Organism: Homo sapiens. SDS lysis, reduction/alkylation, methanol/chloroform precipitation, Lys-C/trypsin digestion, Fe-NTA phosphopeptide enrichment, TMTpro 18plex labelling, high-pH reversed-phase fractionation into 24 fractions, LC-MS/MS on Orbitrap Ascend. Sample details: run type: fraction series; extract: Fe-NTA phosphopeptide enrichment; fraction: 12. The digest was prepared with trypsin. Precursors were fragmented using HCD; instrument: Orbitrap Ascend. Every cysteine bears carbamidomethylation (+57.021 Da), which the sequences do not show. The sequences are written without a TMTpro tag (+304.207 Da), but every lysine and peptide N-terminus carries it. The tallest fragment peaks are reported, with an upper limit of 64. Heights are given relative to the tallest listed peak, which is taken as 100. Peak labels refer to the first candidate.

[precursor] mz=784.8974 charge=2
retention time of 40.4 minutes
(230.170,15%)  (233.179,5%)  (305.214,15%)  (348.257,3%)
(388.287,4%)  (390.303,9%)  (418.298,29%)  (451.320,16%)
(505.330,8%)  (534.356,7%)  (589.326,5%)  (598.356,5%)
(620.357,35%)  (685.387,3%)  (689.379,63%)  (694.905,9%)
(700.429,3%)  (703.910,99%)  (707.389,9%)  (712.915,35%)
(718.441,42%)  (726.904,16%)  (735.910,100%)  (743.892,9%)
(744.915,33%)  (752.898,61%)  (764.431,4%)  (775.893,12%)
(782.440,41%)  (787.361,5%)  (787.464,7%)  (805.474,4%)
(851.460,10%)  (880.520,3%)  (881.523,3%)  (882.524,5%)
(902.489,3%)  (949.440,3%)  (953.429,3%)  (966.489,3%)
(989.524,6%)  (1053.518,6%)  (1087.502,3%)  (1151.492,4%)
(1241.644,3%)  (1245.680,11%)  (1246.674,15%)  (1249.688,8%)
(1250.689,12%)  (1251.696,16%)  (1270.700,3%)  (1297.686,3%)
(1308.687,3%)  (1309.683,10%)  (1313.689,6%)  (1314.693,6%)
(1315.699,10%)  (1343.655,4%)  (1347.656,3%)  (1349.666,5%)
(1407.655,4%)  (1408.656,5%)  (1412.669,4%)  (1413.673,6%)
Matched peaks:
| m/z | ion |
|---|---|
| 451.320 | y(1)+ |
| 598.356 | y(2)+ |
| 685.387 | y(3)+ |
| 782.440 | y(4)+ |
| 949.440 | y(5)+ |
| 1151.492 | y(7)+ |
| 418.298 | b(1)+ |
| 505.330 | b(2)+ |
| 620.357 | b(3)+ |
| 787.361 | b(4)+ |
| 534.356 | y(2)-CH4SO+ |
| 718.441 | y(4)-CH4SO+ |
| 764.431 | y(4)-H2O+ |
| 851.460 | y(5)-H3PO4+ |
| 966.489 | y(6)-H3PO4+ |
| 1053.518 | y(7)-H3PO4+ |
| 1087.502 | y(7)-CH4SO+ |
| 689.379 | b(4)-H3PO4+ |
| 953.429 | b(6)-H2O+ |
| 390.303 | a(1)+ |
| 735.910 | p-H3PO4++ |
| 752.898 | p-CH4SO++ |
| 775.893 | p-H2O++ |
| 305.214 | intact tag |
ID: LSDS(ph)PSM(ox)K
Confidence: very high, 99%
PTMs: phosphorylation on S4 and oxidation on M7
Chemical formula: C51[13C]14H112N11[15N]4O24PS
Monoisotopic mass: 1567.7814 Da
Mass error: -0.7 ppm
Matched intensity: 54%
Backbone bonds with an ion: 7 of 7
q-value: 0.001
Taxon: Homo sapiens
Measured neutral mass: 1567.780 Da
Residues whose order the peaks leave open: none